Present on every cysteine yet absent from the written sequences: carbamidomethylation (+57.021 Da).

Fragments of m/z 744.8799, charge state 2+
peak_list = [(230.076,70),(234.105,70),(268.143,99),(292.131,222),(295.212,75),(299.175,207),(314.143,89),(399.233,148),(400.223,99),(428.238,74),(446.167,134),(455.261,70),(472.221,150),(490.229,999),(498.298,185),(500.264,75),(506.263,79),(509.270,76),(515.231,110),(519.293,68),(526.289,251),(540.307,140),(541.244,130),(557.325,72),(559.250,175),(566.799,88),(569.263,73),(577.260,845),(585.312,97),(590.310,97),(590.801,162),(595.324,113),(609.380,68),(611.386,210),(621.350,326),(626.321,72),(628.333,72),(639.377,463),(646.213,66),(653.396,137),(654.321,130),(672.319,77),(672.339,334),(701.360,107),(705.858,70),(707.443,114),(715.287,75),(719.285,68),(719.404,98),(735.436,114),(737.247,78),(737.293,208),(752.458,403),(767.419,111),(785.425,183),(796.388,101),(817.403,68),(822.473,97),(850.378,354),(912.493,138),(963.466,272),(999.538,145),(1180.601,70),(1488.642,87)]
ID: VAQNLLLCSPTLC
Estimated confidence: 0.99
Elemental formula: C63H109N17O20S2; Theoretical neutral mass: 1487.7476 Da; Precursor error: -1.6 ppm; Source protein: Class II aldolase/adducin family protein (Amuc_1829, B2UN36); Taxon: Akkermansia muciniphila; Observed mass: 1487.745 Da; Peptide ends: one end was not made by the enzyme; Residues the ladder does not order: V1-Q3, N4-L5, P10-T11, L12-C13
Marked peaks: 490.229 (y4); 577.260 (y5); 639.377 (b6); 752.458 (b7); 850.378 (y7); 963.466 (y8); 526.289 (b5); 292.131 (y2); 611.386 (a6); 737.293 (y6); 299.175 (b3); 498.298 (a5); 559.250 (y5-H2O); 472.221 (y4-H2O); 999.538 (b9); 912.493 (b8); 446.167 (internal-CSPT); 735.436 (b7-NH3); 314.143 (internal-AQN); 509.270 (b5-NH3); 1180.601 (b11-NH3); 719.285 (y6-H2O)

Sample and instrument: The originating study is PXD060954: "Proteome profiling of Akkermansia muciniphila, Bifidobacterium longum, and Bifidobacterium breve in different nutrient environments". The sample analysed here came from Akkermansia muciniphila ATCC BAA-835. The sample: strain: ATCC BAA-835; treatment: monoculture; medium: BHI base medium; material: cell pellet; time: 24 h. The protease used was trypsin. Instrument used: timsTOF Pro.